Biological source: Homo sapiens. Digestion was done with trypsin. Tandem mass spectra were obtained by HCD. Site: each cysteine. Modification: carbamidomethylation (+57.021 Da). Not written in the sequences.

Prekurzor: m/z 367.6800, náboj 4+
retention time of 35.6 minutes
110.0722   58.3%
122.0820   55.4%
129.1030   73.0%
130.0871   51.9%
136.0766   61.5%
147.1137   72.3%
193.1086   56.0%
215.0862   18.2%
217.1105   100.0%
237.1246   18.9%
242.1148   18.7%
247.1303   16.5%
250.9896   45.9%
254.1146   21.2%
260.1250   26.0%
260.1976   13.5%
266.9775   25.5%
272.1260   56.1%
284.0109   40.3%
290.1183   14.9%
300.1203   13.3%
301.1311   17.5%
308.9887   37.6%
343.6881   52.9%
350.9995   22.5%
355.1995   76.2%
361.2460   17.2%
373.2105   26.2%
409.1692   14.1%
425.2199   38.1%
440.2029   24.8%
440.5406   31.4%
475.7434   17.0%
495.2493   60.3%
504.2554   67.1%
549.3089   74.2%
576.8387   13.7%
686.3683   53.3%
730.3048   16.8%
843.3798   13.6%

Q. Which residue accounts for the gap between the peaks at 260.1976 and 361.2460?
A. The gap amounts to 101.0484; the matching residue is threonine (T) at residue mass 101.0477.

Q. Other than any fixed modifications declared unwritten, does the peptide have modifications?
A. None.

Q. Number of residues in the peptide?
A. The peptide has 13 residues.

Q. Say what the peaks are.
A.
immonium H: 110.0722
y1-H2O+: 129.1030
y1-NH3+: 130.0871
immonium Y: 136.0766
y1+: 147.1137
y2+: 260.1976
int(TMG): 290.1183
int(YH): 301.1311
y6++: 343.6881
y3+: 361.2460
y7++: 425.2199
y8++: 475.7434
y9-H2O++: 495.2493
y9++: 504.2554
y5+: 549.3089
y6+: 686.3683

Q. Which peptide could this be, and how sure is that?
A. IDTMGTYHGMTLK [strong, 90%]

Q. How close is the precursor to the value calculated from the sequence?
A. Theoretical m/z = 367.6797, thus error = +0.8 ppm.

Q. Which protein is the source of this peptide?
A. Parafibromin (CDC73, Q6P1J9), residues 309 to 321.

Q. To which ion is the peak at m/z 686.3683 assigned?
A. m/z 686.3683 corresponds to y6+, i.e. the last 6 residues (HGMTLK), charge 1+.